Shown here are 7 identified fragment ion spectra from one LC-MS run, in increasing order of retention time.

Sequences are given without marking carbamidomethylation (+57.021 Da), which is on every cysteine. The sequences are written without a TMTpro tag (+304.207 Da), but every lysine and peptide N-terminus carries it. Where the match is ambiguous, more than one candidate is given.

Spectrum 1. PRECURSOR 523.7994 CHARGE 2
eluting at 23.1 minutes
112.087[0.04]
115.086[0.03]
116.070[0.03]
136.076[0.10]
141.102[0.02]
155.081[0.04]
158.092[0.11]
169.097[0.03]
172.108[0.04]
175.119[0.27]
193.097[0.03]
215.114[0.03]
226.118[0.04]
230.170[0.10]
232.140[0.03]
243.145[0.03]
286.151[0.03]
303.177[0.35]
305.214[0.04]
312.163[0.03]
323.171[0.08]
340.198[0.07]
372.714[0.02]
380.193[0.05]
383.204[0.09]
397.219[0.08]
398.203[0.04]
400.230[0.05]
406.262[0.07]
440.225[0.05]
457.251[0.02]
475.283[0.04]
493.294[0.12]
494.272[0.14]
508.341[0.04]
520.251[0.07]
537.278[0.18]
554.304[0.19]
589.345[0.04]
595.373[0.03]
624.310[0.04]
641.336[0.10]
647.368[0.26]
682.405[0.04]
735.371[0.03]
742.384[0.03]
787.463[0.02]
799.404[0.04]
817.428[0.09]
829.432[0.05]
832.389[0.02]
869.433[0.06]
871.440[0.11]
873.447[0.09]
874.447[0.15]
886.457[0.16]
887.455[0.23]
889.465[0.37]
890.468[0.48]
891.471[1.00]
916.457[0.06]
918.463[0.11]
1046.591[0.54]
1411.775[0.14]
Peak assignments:
  175.119 y1 +R
  232.140 y2 +G
  303.177 y3 +A
  400.230 y4 +P
  457.251 y5 +G
  554.304 y6 +P
  641.336 y7 +S
  406.262 b1 +T
  493.294 b2 +S
  647.368 b4 +PG
  158.092 y1-NH3
  215.114 y2-NH3
  286.151 y3-NH3
  383.204 y4-NH3
  440.225 y5-NH3
  537.278 y6-NH3
  624.310 y7-NH3
  312.163 y7-H2O++
  475.283 b2-H2O
  1046.591 precursor
  226.118 GPA internal
  323.171 PGPA internal
  380.193 PGPAG internal
  112.087 imm(R-NH3)
  305.214 cleaved tag
Likeliest peptide: TSPGPAGR (0.99)
Theoretical neutral mass: 1045.5841 Da
Bonds covered: 7 of 7

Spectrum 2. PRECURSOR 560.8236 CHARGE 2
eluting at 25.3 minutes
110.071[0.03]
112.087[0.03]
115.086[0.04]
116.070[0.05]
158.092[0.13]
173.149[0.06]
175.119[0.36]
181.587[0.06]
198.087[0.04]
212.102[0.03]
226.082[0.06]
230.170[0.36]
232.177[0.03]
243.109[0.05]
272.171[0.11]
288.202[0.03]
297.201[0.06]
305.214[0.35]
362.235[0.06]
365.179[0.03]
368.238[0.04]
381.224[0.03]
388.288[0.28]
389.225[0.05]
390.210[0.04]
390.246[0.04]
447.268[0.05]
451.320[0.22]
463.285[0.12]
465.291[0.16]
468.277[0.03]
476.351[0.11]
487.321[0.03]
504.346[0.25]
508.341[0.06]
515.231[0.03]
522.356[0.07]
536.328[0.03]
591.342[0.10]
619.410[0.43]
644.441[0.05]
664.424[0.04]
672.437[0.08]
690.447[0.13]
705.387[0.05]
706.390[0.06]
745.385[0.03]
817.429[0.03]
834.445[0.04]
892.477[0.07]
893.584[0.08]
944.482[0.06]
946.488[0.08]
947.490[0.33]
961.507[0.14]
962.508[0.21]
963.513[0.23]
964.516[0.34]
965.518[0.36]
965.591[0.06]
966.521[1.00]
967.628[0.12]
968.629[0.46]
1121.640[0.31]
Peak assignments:
  175.119 y1 +R
  288.202 y2 +L
  362.235 b1 +G
  463.285 b2 +T
  591.342 b3 +Q
  705.387 b4 +N
  158.092 y1-NH3
  112.087 imm(R-NH3)
  305.214 cleaved tag
Likeliest peptide: GTQNQLR (0.90)
Theoretical neutral mass: 1119.6321 Da
Bonds covered: 6 of 6

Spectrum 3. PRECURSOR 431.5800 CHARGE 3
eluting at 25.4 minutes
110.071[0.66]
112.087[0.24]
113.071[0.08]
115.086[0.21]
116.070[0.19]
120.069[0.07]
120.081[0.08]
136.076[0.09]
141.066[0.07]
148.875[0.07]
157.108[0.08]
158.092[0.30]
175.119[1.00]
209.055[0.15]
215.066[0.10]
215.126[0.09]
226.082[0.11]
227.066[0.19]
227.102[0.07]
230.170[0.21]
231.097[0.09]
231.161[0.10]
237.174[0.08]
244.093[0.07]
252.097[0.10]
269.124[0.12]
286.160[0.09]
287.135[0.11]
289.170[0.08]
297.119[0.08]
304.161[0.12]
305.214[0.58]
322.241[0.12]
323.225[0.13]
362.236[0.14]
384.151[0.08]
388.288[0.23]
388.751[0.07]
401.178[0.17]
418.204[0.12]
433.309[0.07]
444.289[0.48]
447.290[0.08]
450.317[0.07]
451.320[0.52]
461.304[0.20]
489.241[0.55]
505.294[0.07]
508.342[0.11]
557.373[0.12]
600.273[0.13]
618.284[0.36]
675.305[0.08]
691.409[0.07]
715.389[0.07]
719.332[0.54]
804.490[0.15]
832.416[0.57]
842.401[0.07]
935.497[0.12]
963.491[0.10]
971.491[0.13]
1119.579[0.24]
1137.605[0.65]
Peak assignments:
  175.119 y1 +R
  304.161 y2 +E
  418.204 y3 +N
  489.241 y4 +A
  618.284 y5 +E
  719.332 y6 +T
  832.416 y7 +L
  231.161 b1++ +R
  804.490 b4 +LTE
  157.108 y1-H2O
  158.092 y1-NH3
  287.135 y2-NH3
  401.178 y3-NH3
  600.273 y5-H2O
  557.373 b2-NH3
  112.087 imm(R-NH3)
  305.214 cleaved tag
Likeliest peptide: RLTEANER (0.99)
Theoretical neutral mass: 1291.7169 Da
Bonds covered: 7 of 7

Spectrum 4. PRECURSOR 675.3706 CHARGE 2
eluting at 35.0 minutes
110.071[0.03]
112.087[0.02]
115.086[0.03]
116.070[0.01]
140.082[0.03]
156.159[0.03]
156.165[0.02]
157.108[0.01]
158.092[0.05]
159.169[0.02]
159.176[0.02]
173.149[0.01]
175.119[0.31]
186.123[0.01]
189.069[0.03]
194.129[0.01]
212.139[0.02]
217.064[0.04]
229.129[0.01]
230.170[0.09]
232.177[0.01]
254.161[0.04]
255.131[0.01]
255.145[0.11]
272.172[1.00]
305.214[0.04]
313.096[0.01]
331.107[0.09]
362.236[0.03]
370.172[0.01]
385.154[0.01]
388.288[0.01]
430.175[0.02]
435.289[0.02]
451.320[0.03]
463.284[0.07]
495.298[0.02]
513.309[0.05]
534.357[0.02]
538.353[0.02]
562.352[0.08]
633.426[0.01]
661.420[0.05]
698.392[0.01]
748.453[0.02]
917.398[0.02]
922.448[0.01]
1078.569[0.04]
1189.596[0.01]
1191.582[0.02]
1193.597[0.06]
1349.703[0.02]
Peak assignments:
  175.119 y1 +R
  272.172 y2 +P
  362.236 b1 +G
  463.284 b2 +T
  562.352 b3 +V
  661.420 b4 +V
  748.453 b5 +S
  1078.569 b8 +SQD
  157.108 y1-H2O
  158.092 y1-NH3
  254.161 y2-H2O
  255.145 y2-NH3
  370.172 y3-NH3
  435.289 a2
  534.357 a3
  633.426 a4
  112.087 imm(R-NH3)
  305.214 cleaved tag
Likeliest peptide: GTVVSSQDPR (0.99)
Theoretical neutral mass: 1348.7271 Da
Bonds covered: 7 of 9

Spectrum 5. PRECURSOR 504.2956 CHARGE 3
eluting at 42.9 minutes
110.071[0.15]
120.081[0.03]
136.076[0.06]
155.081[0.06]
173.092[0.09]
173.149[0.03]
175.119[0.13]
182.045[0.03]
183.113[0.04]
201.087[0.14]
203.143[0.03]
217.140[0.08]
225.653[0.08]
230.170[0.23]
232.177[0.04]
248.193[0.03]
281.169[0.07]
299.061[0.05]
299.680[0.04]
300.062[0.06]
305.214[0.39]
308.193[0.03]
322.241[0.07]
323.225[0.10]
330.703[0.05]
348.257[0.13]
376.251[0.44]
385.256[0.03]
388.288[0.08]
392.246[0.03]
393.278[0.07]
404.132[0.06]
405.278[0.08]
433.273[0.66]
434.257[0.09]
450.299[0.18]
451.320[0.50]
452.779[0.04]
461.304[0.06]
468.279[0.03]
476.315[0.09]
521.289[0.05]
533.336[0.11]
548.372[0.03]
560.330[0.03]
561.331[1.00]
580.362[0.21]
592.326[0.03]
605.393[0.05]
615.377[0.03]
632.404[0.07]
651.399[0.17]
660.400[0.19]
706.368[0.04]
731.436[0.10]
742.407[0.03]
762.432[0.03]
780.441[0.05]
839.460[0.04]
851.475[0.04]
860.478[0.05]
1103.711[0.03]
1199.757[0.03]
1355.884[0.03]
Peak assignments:
  451.320 y1 +K
  580.362 y2 +E
  651.399 y3 +A
  780.441 y4 +E
  851.475 y5 +A
  433.273 b1 +Q
  561.331 b2 +Q
  660.400 b3 +V
  731.436 b4 +A
  860.478 b5 +E
  762.432 y4-H2O
  405.278 a1
  533.336 a2
  632.404 a3
  173.092 AE-CO internal
  201.087 AE internal
  305.214 cleaved tag
Likeliest peptide: QQVAEAEK (0.99)
Theoretical neutral mass: 1509.8648 Da
Bonds covered: 7 of 7

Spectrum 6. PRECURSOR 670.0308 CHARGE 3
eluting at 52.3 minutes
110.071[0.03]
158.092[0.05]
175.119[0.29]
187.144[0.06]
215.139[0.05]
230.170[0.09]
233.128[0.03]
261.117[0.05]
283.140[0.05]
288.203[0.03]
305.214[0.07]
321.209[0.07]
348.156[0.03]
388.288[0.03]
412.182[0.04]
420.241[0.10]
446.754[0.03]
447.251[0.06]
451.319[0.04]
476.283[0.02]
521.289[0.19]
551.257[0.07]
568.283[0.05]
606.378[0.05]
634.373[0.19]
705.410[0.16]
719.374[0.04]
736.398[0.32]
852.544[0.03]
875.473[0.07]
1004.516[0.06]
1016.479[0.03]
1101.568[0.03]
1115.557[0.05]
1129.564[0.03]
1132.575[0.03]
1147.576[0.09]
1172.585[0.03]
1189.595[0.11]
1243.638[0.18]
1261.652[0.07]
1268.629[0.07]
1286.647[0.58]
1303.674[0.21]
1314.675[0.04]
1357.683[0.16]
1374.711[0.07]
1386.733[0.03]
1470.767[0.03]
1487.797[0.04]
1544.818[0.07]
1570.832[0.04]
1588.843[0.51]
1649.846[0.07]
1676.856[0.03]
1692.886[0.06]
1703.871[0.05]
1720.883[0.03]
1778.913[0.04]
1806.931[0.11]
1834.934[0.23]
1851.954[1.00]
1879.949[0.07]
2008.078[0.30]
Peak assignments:
  175.119 y1 +R
  288.203 y2 +I
  476.283 y4 +ST
  736.398 y6 +PY
  446.754 y7++ +R
  1303.674 y11
  1374.711 y12 +A
  1487.797 y13 +L
  1588.843 y14 +T
  420.241 b1 +D
  521.289 b2 +T
  634.373 b3 +L
  705.410 b4 +A
  1720.883 b13
  158.092 y1-NH3
  719.374 y6-NH3
  875.473 y7-NH3
  1004.516 y8-NH3
  1132.575 y9-NH3
  1189.595 y10-NH3
  1286.647 y11-NH3
  1357.683 y12-NH3
  1470.767 y13-NH3
  1570.832 y14-H2O
  606.378 a3
  1692.886 a13
  2008.078 precursor
  187.144 TL-CO internal
  215.139 TL internal
  283.140 PGQ internal
  348.156 PYS internal
  412.182 PGQE internal
  568.283 PGQER internal
  305.214 cleaved tag
Likeliest peptide: DTLAPGQERPYSTIR (0.99)
Theoretical neutral mass: 2007.0710 Da
Bonds covered: 9 of 14

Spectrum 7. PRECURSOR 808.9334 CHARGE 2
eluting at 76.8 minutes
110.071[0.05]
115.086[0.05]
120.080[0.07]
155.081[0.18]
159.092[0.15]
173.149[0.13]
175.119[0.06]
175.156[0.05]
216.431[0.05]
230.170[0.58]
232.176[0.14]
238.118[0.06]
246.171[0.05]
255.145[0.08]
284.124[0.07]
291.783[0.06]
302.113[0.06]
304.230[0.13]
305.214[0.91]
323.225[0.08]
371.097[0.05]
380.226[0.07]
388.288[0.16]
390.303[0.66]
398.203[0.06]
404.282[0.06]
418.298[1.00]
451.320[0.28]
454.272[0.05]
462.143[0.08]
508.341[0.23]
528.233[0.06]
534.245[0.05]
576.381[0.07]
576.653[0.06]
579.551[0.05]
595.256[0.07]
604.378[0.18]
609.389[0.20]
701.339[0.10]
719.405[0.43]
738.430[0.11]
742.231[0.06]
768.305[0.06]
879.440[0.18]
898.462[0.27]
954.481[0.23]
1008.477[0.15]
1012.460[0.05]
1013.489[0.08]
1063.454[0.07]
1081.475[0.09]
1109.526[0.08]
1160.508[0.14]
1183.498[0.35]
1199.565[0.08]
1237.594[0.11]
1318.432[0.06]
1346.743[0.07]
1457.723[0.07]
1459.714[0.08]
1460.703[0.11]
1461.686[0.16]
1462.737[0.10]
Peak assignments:
  451.320 y1 +K
  508.341 y2 +G
  609.389 y3 +T
  738.430 y4 +E
  898.462 y5 +C
  1013.489 y6 +D
  1199.565 y7 +W
  418.298 b1 +L
  604.378 b2 +W
  719.405 b3 +D
  879.440 b4 +C
  1008.477 b5 +E
  1109.526 b6 +T
  390.303 a1
  576.381 a2
  302.113 WD internal
  462.143 WDC internal
  159.092 imm(W)
  305.214 cleaved tag
Likeliest peptide: LWDCETGK (0.99)
Theoretical neutral mass: 1615.8525 Da
Bonds covered: 7 of 7

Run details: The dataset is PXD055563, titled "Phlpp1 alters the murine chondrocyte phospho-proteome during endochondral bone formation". Taxon: Mus musculus. Proteins were cut into peptides with trypsin. MS/MS acquired on Orbitrap Fusion Lumos.